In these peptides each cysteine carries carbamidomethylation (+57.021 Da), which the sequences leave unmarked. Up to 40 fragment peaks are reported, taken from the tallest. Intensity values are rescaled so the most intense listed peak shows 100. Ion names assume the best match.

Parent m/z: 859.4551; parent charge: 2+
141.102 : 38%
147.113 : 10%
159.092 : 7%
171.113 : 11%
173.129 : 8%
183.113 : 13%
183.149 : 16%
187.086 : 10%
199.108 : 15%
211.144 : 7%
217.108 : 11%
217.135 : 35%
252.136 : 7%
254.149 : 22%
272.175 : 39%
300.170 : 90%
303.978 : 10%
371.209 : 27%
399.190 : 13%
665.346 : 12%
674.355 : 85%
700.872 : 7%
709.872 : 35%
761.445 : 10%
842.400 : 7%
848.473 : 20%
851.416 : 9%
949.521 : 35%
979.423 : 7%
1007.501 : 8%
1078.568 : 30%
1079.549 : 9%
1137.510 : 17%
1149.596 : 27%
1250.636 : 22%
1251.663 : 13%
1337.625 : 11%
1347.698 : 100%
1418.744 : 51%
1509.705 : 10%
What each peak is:
ion	m/z
y13+	1347.698
b2+	300.170
y13++	674.355
y14+	1418.744
a2+	272.175
y14++	709.872
y9+	949.521
y10+	1078.568
b3+	371.209
y11+	1149.596
y12+	1250.636
y8+	848.473
int PT	199.108
int PTAE	399.190
y13-H2O++	665.346
int GL	171.113
y7+	761.445
y1+	147.113
immonium W	159.092
y14-H2O++	700.872
Candidate: IWAPTAETSTELTGLK (0.99)
Modifications: none
Calculated monoisotopic mass: 1716.8934 Da
Precursor error: +1.3 ppm
Explained intensity: 71%
Bond coverage: 9 of 15
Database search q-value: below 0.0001
Observed mass: 1716.896 Da

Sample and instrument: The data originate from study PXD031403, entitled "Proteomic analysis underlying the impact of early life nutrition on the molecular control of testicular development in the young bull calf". organism=Bos taurus. Recorded for this sample: material: testes parenchyma. Peptides were produced with trypsin as the protease. The instrument in this experiment was Q Exactive; ions were fragmented by HCD.